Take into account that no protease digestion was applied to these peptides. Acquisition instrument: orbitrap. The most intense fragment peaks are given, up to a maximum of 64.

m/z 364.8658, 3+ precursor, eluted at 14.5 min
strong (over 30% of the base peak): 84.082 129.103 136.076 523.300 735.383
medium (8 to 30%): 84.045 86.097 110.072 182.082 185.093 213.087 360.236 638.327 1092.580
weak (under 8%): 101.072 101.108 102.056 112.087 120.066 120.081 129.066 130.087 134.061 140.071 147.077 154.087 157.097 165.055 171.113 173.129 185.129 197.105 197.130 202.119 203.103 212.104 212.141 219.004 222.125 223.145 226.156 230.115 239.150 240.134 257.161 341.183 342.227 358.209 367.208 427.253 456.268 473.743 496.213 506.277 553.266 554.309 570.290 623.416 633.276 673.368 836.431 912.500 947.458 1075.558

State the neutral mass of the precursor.
Evaluating 3 × (m/z − 1.00728) gives 1091.576 Da.

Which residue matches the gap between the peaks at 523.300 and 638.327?
A residue mass of 115.027, that of aspartate (D), matches the observed gap of 115.027.

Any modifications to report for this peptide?
No, nothing to report.

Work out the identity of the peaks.
84.045	immonium Q-NH3
84.082	immonium K-NH3
101.072	immonium Q
101.108	a1
112.087	immonium R-NH3
136.076	immonium Y
147.077	y2-NH3^2+
182.082	y1
239.150	b2-H2O
240.134	b2-NH3
257.161	b2
341.183	b3-NH3
342.227	internal GRK
358.209	b3
473.743	y8-H2O^2+
506.277	y4-NH3
523.300	y4
553.266	b5-NH3
554.309	internal PDGRK
570.290	b5
638.327	y5
735.383	y6
836.431	y7
947.458	y8-NH3
1092.580	p

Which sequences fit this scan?
KQTPDGRKY (99%)

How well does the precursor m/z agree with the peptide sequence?
Expected m/z 364.8647; deviation +2.9 ppm.

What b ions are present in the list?
b2, b3 and b5.